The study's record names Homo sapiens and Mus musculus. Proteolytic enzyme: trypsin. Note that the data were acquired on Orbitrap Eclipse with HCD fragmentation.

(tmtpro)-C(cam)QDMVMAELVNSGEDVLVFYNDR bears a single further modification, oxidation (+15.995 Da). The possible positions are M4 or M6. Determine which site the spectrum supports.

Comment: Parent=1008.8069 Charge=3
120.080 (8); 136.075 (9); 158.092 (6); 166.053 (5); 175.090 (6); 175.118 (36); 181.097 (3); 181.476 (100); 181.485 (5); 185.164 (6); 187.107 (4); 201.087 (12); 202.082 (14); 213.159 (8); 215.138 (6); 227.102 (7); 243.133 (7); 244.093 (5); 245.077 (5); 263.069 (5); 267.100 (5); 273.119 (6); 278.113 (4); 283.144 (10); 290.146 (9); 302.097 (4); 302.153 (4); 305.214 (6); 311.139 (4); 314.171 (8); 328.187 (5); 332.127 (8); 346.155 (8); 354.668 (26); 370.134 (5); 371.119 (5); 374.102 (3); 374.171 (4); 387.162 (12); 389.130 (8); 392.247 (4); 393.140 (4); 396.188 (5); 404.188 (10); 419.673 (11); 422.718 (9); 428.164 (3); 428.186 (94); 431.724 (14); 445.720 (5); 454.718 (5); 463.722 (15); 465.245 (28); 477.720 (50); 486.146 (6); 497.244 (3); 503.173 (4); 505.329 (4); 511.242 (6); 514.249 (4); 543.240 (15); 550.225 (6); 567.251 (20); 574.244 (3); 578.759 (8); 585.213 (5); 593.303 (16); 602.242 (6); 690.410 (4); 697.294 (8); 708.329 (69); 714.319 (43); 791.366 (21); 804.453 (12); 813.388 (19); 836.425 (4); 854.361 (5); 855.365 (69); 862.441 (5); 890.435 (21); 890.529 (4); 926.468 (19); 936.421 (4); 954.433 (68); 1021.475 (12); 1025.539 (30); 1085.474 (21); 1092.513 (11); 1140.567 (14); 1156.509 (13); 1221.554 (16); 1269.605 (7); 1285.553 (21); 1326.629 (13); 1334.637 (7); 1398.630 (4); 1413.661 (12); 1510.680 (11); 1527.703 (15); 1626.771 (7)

Compatible with b(4) at 855.365 and b(5) at 954.433: M4. Not compatible: M6. The modification sits at M4, so the peptide is (tmtpro)-C(cam)QDM(ox)VMAELVNSGEDVLVFYNDR.

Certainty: 99%
Labelled peaks: 175.118 y(1) | 290.146 y(2) | 404.188 y(3) | 567.251 y(4) | 714.319 y(5) | 813.388 y(6) | 926.468 y(7) | 1025.539 y(8) | 1140.567 y(9) | 1269.605 y(10) | 1326.629 y(11) | 1413.661 y(12) | 1527.703 y(13) | 1626.771 y(14) | 465.245 b(1) | 593.303 b(2) | 708.329 b(3) | 855.365 b(4) | 954.433 b(5) | 1085.474 b(6) | 1156.509 b(7) | 1285.553 b(8) | 1398.630 b(9) | 158.092 y(1)-NH3 | 273.119 y(2)-NH3 | 387.162 y(3)-NH3 | 550.225 y(4)-NH3 | 697.294 y(5)-NH3 | 1510.680 y(13)-NH3 | 791.366 b(4)-CH4SO | 890.435 b(5)-CH4SO | 936.421 b(5)-H2O | 1021.475 b(6)-CH4SO | 1092.513 b(7)-CH4SO | 1221.554 b(8)-CH4SO | 1334.637 b(9)-CH4SO | 185.164 int. LV-CO | 201.087 int. AE | 202.082 int. NS | 213.159 int. LV | 215.138 int. EL-CO | 243.133 int. EL | 244.093 int. QD | 245.077 int. ED | 263.069 int. DM(ox) | 278.113 int. YN | 283.144 int. FY-CO | 302.097 int. GED | 302.153 int. VMA | 311.139 int. FY | 314.171 int. AEL | 328.187 int. DVL | 332.127 int. MAE | 389.130 int. SGED | 393.140 int. YND | 120.080 immonium F | 136.075 immonium Y | 305.214 intact tag